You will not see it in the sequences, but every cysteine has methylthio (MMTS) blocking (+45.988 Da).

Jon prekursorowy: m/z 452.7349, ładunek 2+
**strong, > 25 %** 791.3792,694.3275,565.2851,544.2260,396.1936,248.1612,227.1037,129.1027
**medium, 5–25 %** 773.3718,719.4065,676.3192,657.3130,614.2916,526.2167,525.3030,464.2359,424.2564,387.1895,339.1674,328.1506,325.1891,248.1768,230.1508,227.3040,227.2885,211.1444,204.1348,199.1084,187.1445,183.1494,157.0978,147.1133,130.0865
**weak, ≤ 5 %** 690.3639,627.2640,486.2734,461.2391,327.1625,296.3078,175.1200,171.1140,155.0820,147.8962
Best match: IPETTDTK, almost certain
Mods: none; Calculated mass: 903.4549 Da; Share of listed intensity explained: 75%; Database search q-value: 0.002; Residues whose order the peaks leave open: T5-D6
Marked peaks: [(147.11, "y1 +K"), (248.16, "y2 +T"), (464.24, "y4 +TD"), (565.29, "y5 +T"), (694.33, "y6 +E"), (791.38, "y7 +P"), (396.19, "y7++"), (211.14, "b2 +IP"), (657.31, "b6"), (129.10, "y1-H2O"), (130.09, "y1-NH3"), (230.15, "y2-H2O"), (676.32, "y6-H2O"), (773.37, "y7-H2O"), (387.19, "y7-H2O++"), (183.15, "a2"), (199.11, "internal PE-CO"), (227.10, "internal PE"), (328.15, "internal PET"), (544.23, "internal PETTD")]

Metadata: The material is from Arabidopsis thaliana. Conditions of this sample: strain: Col-0; material: seedlings, 7-day-old; extract: streptavidin pull-down of biotinylated proteins, on-bead trypsin digest. Protease for the digest: trypsin. Run on Orbitrap Exploris 480, fragmented with HCD.